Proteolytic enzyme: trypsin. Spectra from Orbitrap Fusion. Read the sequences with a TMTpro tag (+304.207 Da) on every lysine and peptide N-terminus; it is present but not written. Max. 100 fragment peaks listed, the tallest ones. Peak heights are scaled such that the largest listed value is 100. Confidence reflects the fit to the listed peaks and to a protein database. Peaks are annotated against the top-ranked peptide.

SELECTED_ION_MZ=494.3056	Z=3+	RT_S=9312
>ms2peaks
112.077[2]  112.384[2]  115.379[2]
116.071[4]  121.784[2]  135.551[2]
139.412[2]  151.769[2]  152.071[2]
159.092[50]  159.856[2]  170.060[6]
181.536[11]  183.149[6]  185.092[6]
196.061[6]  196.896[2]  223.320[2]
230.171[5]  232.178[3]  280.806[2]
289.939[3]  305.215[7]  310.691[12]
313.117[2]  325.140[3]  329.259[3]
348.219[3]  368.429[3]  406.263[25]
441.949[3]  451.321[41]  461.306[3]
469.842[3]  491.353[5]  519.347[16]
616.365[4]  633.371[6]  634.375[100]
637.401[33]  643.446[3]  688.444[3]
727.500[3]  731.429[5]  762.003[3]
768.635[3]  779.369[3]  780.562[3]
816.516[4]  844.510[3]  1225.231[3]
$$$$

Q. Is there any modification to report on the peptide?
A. No, nothing to report.

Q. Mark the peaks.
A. 451.321 -> y1 +K, 637.401 -> y2 +W, 406.263 -> b1 +T, 519.347 -> b2 +L, 634.375 -> b3 +D, 731.429 -> b4 +P, 844.510 -> b5 +L, 310.691 -> y2-NH3++, 616.365 -> b3-H2O, 491.353 -> a2, 816.516 -> a5, 159.092 -> Imm-W, 305.215 -> tag ion

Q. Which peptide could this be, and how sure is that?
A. TLDPLWK, 0.99

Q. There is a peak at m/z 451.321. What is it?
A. m/z 451.321 is assigned as y1, that is, the last residue (K), charge 1+.

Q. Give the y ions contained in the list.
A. y1 and y2.